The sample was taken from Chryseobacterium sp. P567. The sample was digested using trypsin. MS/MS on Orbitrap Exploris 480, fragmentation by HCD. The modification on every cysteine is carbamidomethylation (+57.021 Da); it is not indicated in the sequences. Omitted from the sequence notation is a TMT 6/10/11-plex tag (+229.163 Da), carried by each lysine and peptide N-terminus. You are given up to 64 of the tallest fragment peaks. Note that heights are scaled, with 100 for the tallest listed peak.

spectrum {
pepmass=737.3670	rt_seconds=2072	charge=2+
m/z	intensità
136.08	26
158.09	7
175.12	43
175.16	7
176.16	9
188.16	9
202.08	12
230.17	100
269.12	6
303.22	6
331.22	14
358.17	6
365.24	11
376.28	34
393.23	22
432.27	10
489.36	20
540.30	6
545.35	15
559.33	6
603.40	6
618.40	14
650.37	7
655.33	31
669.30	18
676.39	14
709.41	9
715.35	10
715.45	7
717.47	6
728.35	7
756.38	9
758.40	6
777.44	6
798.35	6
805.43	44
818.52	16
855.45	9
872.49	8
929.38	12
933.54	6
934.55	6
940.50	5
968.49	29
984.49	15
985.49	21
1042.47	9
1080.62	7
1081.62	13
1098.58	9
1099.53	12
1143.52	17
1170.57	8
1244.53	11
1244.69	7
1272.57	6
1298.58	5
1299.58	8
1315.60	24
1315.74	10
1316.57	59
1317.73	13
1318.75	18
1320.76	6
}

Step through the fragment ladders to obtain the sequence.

The neutral mass calculated from the precursor m/z 737.3670 and charge 2+ is 1472.719 Da.

Take water plus a proton (19.018) as the start and read the y series from the C-terminus:
y1 175.12: +156.10 = R
y 669.30: +494.18 = a stretch that the mass alone does not identify
y 798.35: +129.05 = E
y 929.38: +131.03 = M
y 1042.47: +113.09 = L/I
y 1143.52: +101.05 = T
Subtracting the last y ion from MH+: 330.21 = T with the terminal +229.16

In the b series, reading runs from the N-terminus and begins at a proton (1.007):
b1 331.22: +330.21 = T with the terminal +229.16
b2 432.27: +101.05 = T
b3 545.35: +113.08 = L/I
b4 676.39: +131.04 = M
b5 805.43: +129.04 = E
b6 968.49: +163.06 = Y
b7 1099.53: +131.04 = M
b8 1170.57: +71.04 = A
Final b -> MH+ less water: 285.15 = possibly E + R, or V + W (order not shown)

Joining the ladders at b 1170.57 and y 175.12: 129.04 = E

Assigned peptide TTLMEYMAER, theoretical mass 1472.721 Da. The steps do not tell L from I, so the letters chosen there are not shown by the ladders.

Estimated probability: 0.99
Assignments:
175.12	y1
669.30	y5
798.35	y6
929.38	y7
1042.47	y8
1143.52	y9
331.22	b1
432.27	b2
545.35	b3
676.39	b4
805.43	b5
968.49	b6
1099.53	b7
1170.57	b8
158.09	y1-NH3
358.17	y3-NH3
303.22	a1
777.44	a5
940.50	a6
136.08	Y immonium
230.17	tag ion
Probably mixed in: YFDTVEIK (2+), giving y1 376.28, y2 489.36, b2 540.30, y3 618.40, b3 655.33, y4 717.47, b4 756.38, y5 818.52, b5 855.45, y6 933.54, b6 984.49, y7 1080.62